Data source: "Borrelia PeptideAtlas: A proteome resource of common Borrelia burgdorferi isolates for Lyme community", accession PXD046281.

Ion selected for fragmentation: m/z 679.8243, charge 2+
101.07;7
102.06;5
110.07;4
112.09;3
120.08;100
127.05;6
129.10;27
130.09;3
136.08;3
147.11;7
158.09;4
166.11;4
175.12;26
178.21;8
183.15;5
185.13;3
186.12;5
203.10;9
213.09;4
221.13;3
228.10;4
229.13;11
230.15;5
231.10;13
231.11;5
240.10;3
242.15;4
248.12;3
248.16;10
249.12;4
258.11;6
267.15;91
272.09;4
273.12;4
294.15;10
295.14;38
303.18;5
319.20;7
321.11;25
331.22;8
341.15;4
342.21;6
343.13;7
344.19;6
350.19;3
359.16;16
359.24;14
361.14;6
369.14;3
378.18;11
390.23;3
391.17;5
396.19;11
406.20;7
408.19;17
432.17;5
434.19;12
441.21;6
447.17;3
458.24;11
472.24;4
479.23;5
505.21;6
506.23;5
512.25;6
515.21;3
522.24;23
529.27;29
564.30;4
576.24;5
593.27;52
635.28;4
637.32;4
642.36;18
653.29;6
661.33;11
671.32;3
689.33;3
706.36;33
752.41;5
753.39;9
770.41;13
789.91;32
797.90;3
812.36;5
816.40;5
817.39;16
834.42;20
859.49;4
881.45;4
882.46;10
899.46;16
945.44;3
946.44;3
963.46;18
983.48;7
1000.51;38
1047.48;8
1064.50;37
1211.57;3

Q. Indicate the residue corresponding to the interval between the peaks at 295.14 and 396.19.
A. Between the peaks lies a gap of 101.05, matching threonine (T), for which the residue mass is 101.05.

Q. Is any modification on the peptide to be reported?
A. Yes, the following: oxidation on M10.

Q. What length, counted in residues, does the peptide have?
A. A total of 11 residues.

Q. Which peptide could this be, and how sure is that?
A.
1) FFTEQIANNM(ox)K	0.99

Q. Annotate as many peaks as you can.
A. imm(Q) (101.07); imm(E) (102.06); imm(F) (120.08); y1-18 (129.10); y1-17 (130.09); y1 (147.11); int. IA (185.13); int. TE-28 (203.10); int. TE-18 (213.09); int. FT-28 (221.13); y2-64 (230.15); int. TE (231.10); int. FT-18 (231.11); int. EQ-18 (240.10); int. QI (242.15); int. FT (249.12); int. EQ (258.11); a2 (267.15); y2 (294.15); b2 (295.14); int. TEQ-18 (341.15); y3-64 (344.19); int. TEQ (359.16); b3-18 (378.18); y3-17 (391.17); b3 (396.19); y3 (408.19); int. ANNM(ox) (447.17); y4-64 (458.24); int. TEQI (472.24); y4-17 (505.21); int. FTEQ (506.23); y4 (522.24); y5-64 (529.27); y5-17 (576.24); y5 (593.27); b5-18 (635.28); y6-64 (642.36); b5 (653.29); y6-17 (689.33); y6 (706.36); y7-64 (770.41); y7-17 (817.39); y7 (834.42); y8-64 (899.46); y8-18 (945.44); y8-18 isotope (946.44); y8 (963.46); y9-64 (1000.51); b9-18 (1047.48); y9 (1064.50); y10 (1211.57)

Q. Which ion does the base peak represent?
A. m/z 120.08 represents imm(F), namely the immonium ion of phenylalanine.

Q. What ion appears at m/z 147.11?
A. The annotation at m/z 147.11 is y1, which stands for the last residue (K), charge 1+.